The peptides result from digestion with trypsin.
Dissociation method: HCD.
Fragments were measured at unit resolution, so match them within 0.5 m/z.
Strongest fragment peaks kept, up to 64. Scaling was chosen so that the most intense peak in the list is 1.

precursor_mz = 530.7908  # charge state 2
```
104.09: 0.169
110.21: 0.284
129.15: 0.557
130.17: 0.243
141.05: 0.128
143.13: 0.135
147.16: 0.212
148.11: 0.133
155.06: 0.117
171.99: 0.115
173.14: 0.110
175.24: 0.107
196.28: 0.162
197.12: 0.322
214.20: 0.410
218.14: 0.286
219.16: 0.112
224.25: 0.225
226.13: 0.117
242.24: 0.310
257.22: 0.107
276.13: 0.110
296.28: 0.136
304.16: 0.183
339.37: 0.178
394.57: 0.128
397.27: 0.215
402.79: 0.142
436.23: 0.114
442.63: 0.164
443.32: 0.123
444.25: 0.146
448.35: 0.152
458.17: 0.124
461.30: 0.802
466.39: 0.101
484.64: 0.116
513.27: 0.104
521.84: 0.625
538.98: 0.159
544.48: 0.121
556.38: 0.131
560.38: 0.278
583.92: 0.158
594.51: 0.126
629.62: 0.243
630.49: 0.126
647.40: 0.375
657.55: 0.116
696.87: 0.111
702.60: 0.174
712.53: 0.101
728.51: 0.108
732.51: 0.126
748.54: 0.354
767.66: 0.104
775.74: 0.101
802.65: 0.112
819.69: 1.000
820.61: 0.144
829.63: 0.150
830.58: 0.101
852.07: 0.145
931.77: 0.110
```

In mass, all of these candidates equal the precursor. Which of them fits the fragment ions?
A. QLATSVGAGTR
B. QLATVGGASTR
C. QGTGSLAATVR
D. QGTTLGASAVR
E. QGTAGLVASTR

A, that is, QLATSVGAGTR. Matched b and y ions per candidate: 11 for A, 8 for B, 4 for C, 4 for D and 3 for E.

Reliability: very high, 99%
Matched peaks: 819.69 -> y9, 461.30 -> y5, 521.84 -> precursor-H2O 2+, 214.20 -> a2, 647.40 -> y7, 748.54 -> y8, 242.24 -> b2, 560.38 -> y6, 224.25 -> b2-H2O, 397.27 -> b4-NH3, 444.25 -> y5-NH3, 820.61 -> y9 isotope, 296.28 -> b3-NH3, 443.32 -> y5-H2O, 657.55 -> b7, 276.13 -> y2, 728.51 -> b8, 175.24 -> y1